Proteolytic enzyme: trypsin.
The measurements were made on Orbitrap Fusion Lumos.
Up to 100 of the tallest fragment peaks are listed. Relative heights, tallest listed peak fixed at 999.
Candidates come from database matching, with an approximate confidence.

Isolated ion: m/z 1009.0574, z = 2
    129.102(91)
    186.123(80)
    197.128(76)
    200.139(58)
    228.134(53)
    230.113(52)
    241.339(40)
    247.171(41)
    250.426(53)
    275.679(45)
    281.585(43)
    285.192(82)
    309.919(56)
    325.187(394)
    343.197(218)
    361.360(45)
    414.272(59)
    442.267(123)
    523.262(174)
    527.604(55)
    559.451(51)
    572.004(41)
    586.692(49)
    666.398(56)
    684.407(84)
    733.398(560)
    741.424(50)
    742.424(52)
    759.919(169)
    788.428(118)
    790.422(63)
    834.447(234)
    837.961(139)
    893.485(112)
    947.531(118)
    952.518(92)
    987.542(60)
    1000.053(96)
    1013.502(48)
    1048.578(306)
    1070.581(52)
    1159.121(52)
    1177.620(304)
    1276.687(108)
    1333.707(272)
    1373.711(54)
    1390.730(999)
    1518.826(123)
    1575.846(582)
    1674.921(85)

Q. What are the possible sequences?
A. ITQVGKGGVETLTPISFNR (confidence 99%)

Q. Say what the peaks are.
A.
ion	m/z
int GK	186.123
b(2)-H2O	197.128
int QV-CO	200.139
int QV	228.134
int TQ	230.113
int VGK	285.192
b(3)-H2O	325.187
b(3)	343.197
a(4)	414.272
b(4)	442.267
y(4)	523.262
b(7)-H2O	666.398
b(7)	684.407
y(6)	733.398
b(8)	741.424
y(14)++	759.919
y(15)++	788.428
y(7)	834.447
y(16)++	837.961
y(17)-NH3++	893.485
y(8)	947.531
y(18)++	952.518
precursor-H2O++	1000.053
y(9)	1048.578
b(11)	1070.581
y(10)	1177.620
y(11)	1276.687
y(12)	1333.707
y(13)-NH3	1373.711
y(13)	1390.730
y(14)	1518.826
y(15)	1575.846
y(16)	1674.921

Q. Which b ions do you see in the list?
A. b3, b4, b7, b8 and b11.

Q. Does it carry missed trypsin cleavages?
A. The chain stayed uncut after K6, which makes 1.